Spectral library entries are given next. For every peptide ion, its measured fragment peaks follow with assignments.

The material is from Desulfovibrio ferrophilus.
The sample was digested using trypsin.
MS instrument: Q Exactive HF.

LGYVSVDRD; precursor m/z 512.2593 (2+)
72.04  12.2
72.08  10.5 = immonium V
84.76  3.0
86.10  55.0 = immonium L/I
89.06  6.6
94.44  2.6
100.11  20.3
103.02  3.6
104.02  5.2
104.07  10.2
120.08  5.5
129.10  5.1
133.09  3.6
134.99  5.6
136.08  100.0 = immonium Y
143.12  7.3 = a2
171.11  12.8 = b2
184.94  4.4
187.11  5.5 = internal VS
192.07  10.8
208.53  6.2
215.96  6.8
216.91  3.4
221.09  3.7 = internal GY
224.04  21.0
226.04  18.2
235.14  25.2
281.97  3.3
289.15  3.1
290.15  10.8 = y2
334.17  20.9 = b3
376.26  5.3
381.97  9.8
383.98  4.9
458.24  3.6 = internal SVDR
463.79  6.7
495.18  3.0
504.24  5.0 = y4
543.05  3.1
561.72  3.1
591.27  56.0 = y5
690.34  27.0 = y6
799.46  5.2
817.47  5.0
853.40  8.1 = y7
910.43  15.6 = y8
911.41  6.6
Confidence: 99%

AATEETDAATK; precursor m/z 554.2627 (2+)
83.34  9.9
86.10  14.0
98.06  14.8
102.06  14.5 = immonium E
104.07  14.4
111.08  11.0
111.70  10.2
115.09  100.0 = a2
129.10  13.6 = y1-H2O
130.19  9.1
141.60  9.2
145.10  13.4 = internal AT-CO
147.11  20.6 = y1
155.08  10.5 = internal AT-H2O
173.09  16.6 = internal AT
175.60  9.0
192.07  11.0
209.12  15.1
216.14  18.9 = a3
244.13  15.4 = b3
248.16  18.4 = y2
260.92  10.4
275.87  10.6
306.07  12.2
319.20  17.1 = y3
390.23  21.9 = y4
402.38  11.1
461.27  15.8
506.77  10.6
602.62  10.4
634.62  11.7
647.12  10.1
677.34  12.1
735.35  17.8 = y7
864.39  10.7 = y8
935.41  12.8
965.43  12.9 = y9
Confidence: 99%

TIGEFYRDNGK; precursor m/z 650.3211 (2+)
101.07  7.3
104.05  3.8
104.07  5.2
120.08  7.2 = immonium F
129.10  14.6 = y1-H2O
130.09  4.7 = y1-NH3
134.99  6.1
136.08  7.6 = immonium Y
142.12  2.6
143.12  4.7 = internal IG-CO
147.11  4.2 = y1
156.14  4.3
157.10  4.3
166.09  4.1
169.13  5.6
171.11  4.5 = internal IG
175.09  3.4
175.11  6.3
185.09  3.8
185.17  3.2
187.14  100.0 = a2
192.07  5.2
197.13  6.6 = b2-H2O
201.09  3.2
203.09  3.4
203.10  5.1
204.13  4.6 = y2
210.94  3.2
212.10  2.9
215.14  16.0 = b2
215.93  6.7
217.08  5.7
224.04  5.3
226.16  4.5
242.11  5.3
248.16  6.4
260.12  4.1
272.16  4.3 = b3
290.85  10.5
318.18  4.4 = y3
348.69  3.2
389.22  4.8
395.19  4.3
396.26  3.0
398.23  5.1
447.76  4.2
448.26  4.9
543.25  6.8 = y9^2+
547.26  4.6
548.80  3.2
590.33  5.2
600.30  2.8
659.42  4.3
666.38  3.5
729.45  4.3
752.37  4.7 = y6
772.40  2.8
876.52  3.4
890.47  2.7
899.44  8.3 = y7
1023.53  4.9
1028.46  2.9
1068.47  5.6 = y9-NH3
1085.50  37.4 = y9
Confidence: 99%

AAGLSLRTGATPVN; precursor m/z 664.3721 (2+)
101.07  10.3
104.07  35.1
110.07  13.5
115.09  39.1 = a2
120.08  14.4
129.10  60.1
130.09  14.3
133.06  71.8 = y1
134.99  20.1
136.08  28.7
141.10  13.7
143.08  57.9 = b2
143.12  28.3 = internal GL-CO
145.17  10.9
147.11  28.4
157.13  11.6
169.10  15.9
169.13  34.9 = internal PV-CO
171.11  16.6 = internal GL
181.10  10.3
192.07  18.6
197.13  48.1 = internal PV
200.10  100.0 = b3
201.12  11.1 = internal LS
224.04  16.4
226.16  10.1
256.01  16.8
258.15  33.7 = internal GLS
285.19  61.7 = a4
313.15  11.0
313.18  26.4 = b4
329.18  45.6 = y3
381.16  11.3
382.21  14.0 = b5-H2O
400.22  14.1 = b5
454.77  22.2
468.77  20.6
518.30  12.4
525.80  66.0
530.80  22.1
536.32  31.0
539.80  73.6 = b12-H2O^2+
575.34  9.5
639.32  14.6
655.86  10.4 = prec-NH3^2+
669.40  21.5 = b7
687.41  23.1
738.43  29.7
766.42  14.4
797.43  9.3 = y8-H2O
827.47  19.7 = b9
865.49  12.4
898.51  10.9 = b10
910.51  11.8 = y9-H2O
936.52  9.6
955.53  10.1
971.57  12.5 = a11
980.50  12.1
981.54  19.5 = b11-H2O
997.54  38.6 = y10-H2O
998.53  15.4 = y10-NH3
999.56  29.2 = b11
1167.66  15.0 = y12-H2O
1177.65  9.8
Confidence: 99%